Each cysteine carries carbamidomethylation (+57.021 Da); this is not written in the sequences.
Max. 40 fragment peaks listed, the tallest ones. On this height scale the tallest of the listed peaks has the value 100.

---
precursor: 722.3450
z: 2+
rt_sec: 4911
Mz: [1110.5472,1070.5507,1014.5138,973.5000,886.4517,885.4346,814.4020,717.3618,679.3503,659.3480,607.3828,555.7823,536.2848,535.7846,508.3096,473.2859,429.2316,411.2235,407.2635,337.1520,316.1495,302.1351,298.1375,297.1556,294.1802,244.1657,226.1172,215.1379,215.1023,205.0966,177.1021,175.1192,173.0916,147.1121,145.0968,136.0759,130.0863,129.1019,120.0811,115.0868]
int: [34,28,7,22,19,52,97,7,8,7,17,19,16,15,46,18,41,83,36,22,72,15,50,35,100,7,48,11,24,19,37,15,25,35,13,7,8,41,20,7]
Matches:
1. GFEPQAPEDLGQR 0.99
Mods: none | Formula: C62H94N18O22 | Monoisotopic mass: 1442.6790 Da | Precursor mass error: -2.5 ppm | Matched intensity: 34% | Protein: DNA-directed RNA polymerase II subunit GRINL1A (GRINL1A, H9G076)
Assignments:
mz,ion
175.12,y1
473.29,y4
717.36,y6
814.40,y7
885.43,y8
1110.55,y10
555.78,y10++
205.10,b2
177.10,a2
297.16,internal PQA
298.14,internal APE
120.08,F immonium

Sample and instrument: Species in the dataset: Macaca mulatta and Rattus norvegicus. Conditions of this sample: material: dorsolateral prefrontal cortex; time: 28.6 years of age; age group: aged; extract: heat-stable fraction, total lysate (unenriched). Protein cleavage by trypsin. The measurements were made on Q Exactive.